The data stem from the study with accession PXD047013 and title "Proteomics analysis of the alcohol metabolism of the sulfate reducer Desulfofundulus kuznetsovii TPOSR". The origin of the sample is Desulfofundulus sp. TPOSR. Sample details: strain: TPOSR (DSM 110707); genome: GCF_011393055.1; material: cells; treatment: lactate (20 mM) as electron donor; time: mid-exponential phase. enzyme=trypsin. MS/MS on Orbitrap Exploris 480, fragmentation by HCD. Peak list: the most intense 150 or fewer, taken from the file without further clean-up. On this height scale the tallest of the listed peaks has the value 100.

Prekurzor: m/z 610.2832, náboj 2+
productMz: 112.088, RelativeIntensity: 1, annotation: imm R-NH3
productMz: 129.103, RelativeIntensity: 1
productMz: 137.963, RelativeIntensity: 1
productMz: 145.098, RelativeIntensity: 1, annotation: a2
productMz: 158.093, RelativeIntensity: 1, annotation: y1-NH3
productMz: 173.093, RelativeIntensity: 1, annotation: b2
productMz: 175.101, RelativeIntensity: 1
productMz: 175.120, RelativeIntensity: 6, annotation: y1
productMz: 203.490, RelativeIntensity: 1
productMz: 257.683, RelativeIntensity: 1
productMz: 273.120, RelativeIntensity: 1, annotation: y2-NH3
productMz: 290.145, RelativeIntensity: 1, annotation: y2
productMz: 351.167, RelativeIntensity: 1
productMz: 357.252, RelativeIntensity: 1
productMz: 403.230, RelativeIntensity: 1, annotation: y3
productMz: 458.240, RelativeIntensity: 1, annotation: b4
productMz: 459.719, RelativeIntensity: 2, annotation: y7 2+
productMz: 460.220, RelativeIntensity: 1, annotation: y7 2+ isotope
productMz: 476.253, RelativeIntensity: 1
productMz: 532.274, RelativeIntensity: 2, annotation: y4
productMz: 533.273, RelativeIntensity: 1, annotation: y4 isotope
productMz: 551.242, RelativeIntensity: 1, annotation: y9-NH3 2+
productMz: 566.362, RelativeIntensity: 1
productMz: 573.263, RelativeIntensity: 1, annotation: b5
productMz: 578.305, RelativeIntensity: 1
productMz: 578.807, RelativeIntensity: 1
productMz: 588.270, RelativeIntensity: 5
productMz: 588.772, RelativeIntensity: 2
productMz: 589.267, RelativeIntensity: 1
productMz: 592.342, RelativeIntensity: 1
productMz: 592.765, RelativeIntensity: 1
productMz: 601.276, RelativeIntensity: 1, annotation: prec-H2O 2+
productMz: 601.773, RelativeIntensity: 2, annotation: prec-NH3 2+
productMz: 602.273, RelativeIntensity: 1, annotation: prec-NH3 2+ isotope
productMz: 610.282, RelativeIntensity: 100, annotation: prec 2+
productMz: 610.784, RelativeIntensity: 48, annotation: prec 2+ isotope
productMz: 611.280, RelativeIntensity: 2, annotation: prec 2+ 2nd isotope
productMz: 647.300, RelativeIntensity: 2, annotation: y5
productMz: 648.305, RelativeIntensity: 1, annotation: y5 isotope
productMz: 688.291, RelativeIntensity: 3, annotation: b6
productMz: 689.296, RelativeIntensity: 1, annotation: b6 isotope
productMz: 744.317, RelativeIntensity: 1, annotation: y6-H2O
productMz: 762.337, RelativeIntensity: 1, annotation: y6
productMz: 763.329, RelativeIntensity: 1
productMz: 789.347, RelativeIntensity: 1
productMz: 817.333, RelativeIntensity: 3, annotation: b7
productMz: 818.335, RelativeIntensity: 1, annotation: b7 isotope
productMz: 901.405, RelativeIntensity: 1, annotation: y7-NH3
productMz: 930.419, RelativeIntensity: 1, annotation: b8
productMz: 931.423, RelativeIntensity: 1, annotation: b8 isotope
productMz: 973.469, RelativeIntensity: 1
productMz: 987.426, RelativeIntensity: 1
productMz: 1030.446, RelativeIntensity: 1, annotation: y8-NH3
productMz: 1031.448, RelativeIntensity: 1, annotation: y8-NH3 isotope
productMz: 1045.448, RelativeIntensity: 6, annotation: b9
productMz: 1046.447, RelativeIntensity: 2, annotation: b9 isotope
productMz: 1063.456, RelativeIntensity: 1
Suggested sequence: TAERDN(+0.98)EIDR (prob. 0.99)
Modifications: deamidation on N6; Elemental formula: C47H78N16O22; Error: +3.4 ppm; Intensity explained: 92%; Residues whose order the peaks leave open: T1-A2